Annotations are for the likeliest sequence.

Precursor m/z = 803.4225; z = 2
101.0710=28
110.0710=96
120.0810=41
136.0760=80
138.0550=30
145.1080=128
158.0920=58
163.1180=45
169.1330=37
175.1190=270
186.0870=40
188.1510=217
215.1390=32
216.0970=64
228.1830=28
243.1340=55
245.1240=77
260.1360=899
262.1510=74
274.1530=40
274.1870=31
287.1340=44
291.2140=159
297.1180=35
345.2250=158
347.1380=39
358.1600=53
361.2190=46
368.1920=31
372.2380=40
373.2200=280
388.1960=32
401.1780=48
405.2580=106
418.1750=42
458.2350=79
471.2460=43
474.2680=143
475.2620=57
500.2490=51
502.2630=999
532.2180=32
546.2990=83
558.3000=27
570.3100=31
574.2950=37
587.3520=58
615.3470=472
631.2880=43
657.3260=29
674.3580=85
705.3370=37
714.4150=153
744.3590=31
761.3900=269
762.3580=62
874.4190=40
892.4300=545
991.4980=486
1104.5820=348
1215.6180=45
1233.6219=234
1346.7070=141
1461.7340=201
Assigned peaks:
| m/z | ion |
|---|---|
| 101.0710 | Imm-Q |
| 145.1080 | intact tag |
| 158.0920 | y1-NH3 |
| 175.1190 | y1 |
| 186.0870 | int. AN |
| 215.1390 | int. IE-CO |
| 216.0970 | int. SQ |
| 243.1340 | int. IE |
| 245.1240 | y2-NH3 |
| 260.1360 | b1 |
| 262.1510 | y2 |
| 287.1340 | int. SQA |
| 345.2250 | a2 |
| 347.1380 | int. MSQ |
| 361.2190 | y3 |
| 373.2200 | b2 |
| 401.1780 | int. SQAN |
| 418.1750 | int. MSQA |
| 458.2350 | y4-NH3 |
| 474.2680 | a3 |
| 475.2620 | y4 |
| 502.2630 | b3 |
| 546.2990 | y5 |
| 587.3520 | a4 |
| 615.3470 | b4 |
| 657.3260 | y6-NH3 |
| 674.3580 | y6 |
| 714.4150 | b5 |
| 744.3590 | y7-NH3 |
| 761.3900 | y7 |
| 874.4190 | y8-H2O |
| 892.4300 | y8 |
| 991.4980 | y9 |
| 1104.5820 | y10 |
| 1215.6180 | y11-H2O |
| 1233.6219 | y11 |
| 1346.7070 | y12 |
Likeliest peptide: (+144.10)-DIELVMSQANVSR
Confidence: almost certain, 99%
Close rivals: -
Chemical formula: C64[13C]3H116N19[15N]O23S | Calculated mass: 1604.8314 Da | Mass error: -0.6 ppm | Share of listed intensity explained: 80% | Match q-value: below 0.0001 | Protein match: Nascent polypeptide-associated complex subunit alpha (Naca, Q60817) | Residues: 180-192 | Protein's organism: Mus musculus | Measured neutral mass: 1604.830 Da

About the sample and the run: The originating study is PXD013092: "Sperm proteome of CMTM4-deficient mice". The sample derives from Mus musculus. Recorded for this sample: material: sperm; itraq mix: Cmtm4 knockout and wild type. The peptides result from digestion with trypsin. Note that the instrument was Q Exactive.